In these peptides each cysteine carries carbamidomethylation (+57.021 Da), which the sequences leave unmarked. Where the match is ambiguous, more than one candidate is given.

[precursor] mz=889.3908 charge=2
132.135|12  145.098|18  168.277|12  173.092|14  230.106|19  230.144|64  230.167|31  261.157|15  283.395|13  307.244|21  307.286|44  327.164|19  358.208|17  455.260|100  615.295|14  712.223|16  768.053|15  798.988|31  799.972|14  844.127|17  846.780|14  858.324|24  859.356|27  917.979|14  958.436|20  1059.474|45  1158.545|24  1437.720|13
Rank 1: TAEGTCVTVDECPPGGK
Confidence: 99%
PTMs: only the fixed ones; Formula: C71H116N20O29S2; Monoisotopic mass: 1776.7659 Da; Share of listed intensity explained: 43%; Bond coverage: 9 of 16; Taxon: Ixodes ricinus; Neutral mass: 1776.767 Da
Matched peaks:
* 261.157 = y3
* 358.208 = y4
* 455.260 = y5
* 615.295 = y6
* 859.356 = y8
* 958.436 = y9
* 1059.474 = y10
* 1158.545 = y11
* 173.092 = b2
* 145.098 = a2

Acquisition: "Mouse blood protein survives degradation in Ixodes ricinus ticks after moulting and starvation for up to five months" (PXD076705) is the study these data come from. Material from Ixodes ricinus was analysed. The study asks whether mouse blood proteins taken up by Ixodes ricinus larvae persist through moulting into nymphs and during later starvation, which is relevant to alpha-Gal sensitisation by ticks. Larvae were fed on mice and moulted into nymphs, and pooled nymphs were analysed at 0, 10 and 20 weeks of starvation. Unfed larvae served as the negative control. Sample conditions: material: whole tick protein extract (pooled ticks). enzyme=trypsin. Setup: Q Exactive HF, HCD.